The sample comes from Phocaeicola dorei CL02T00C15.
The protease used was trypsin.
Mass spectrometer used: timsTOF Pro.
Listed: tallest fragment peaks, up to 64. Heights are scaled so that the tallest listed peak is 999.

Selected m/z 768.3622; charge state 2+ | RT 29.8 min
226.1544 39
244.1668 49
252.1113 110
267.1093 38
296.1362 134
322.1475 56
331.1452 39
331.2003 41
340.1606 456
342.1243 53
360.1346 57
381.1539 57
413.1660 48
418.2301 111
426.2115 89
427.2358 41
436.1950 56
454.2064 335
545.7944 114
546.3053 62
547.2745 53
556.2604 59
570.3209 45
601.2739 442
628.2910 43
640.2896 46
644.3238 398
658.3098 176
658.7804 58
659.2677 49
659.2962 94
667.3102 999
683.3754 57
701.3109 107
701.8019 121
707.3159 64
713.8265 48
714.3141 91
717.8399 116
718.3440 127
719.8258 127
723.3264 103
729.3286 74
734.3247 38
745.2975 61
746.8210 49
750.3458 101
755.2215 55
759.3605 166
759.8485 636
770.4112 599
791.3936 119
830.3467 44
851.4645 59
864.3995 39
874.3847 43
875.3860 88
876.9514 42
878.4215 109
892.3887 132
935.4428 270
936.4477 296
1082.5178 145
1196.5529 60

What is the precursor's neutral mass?
The calculation (m/z − 1.00728) × 2 returns 1534.710 Da.

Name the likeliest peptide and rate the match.
TTHNFGSFPESSPK (very high)

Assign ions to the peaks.
226.1544  y2-H2O
244.1668  y2
252.1113  internal HN
322.1475  b3-H2O
331.2003  y3
340.1606  b3
418.2301  y4
426.2115  a4
436.1950  b4-H2O
454.2064  b4
547.2745  y5
601.2739  b5
640.2896  b6-H2O
644.3238  y6
658.3098  y12-H2O(2+)
667.3102  y12(2+)
717.8399  y13(2+)
718.3440  y13(2+)+i
759.3605  prec-H2O(2+)
759.8485  prec-NH3(2+)
791.3936  y7
864.3995  a8
874.3847  b8-H2O
878.4215  y8
892.3887  b8
935.4428  y9
936.4477  y9+i
1082.5178  y10
1196.5529  y11